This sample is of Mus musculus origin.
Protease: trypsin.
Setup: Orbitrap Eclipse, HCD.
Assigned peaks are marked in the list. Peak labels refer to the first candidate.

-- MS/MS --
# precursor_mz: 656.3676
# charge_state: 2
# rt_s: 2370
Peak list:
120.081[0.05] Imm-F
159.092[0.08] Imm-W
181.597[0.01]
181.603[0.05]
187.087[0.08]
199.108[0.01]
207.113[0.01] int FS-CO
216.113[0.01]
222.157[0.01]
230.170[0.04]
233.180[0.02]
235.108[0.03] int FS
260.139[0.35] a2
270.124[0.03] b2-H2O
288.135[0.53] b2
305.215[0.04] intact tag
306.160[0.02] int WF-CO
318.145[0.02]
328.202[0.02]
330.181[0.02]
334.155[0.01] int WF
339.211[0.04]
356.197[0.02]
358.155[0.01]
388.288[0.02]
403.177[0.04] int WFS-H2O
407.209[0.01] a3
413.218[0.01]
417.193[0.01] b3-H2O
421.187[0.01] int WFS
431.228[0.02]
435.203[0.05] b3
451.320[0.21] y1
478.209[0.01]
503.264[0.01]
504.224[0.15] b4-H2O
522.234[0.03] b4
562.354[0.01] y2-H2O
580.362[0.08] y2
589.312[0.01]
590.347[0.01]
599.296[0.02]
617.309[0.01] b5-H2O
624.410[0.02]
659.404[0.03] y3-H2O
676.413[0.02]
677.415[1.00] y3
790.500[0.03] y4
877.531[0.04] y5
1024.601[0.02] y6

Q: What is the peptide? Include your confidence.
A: TWFSIPEK[TMTpro] (prob. 0.99)

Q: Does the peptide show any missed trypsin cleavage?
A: Missed sites: 0.

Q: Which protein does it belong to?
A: Dihydrofolate reductase (Dhfr, P00375), residues 57 to 64.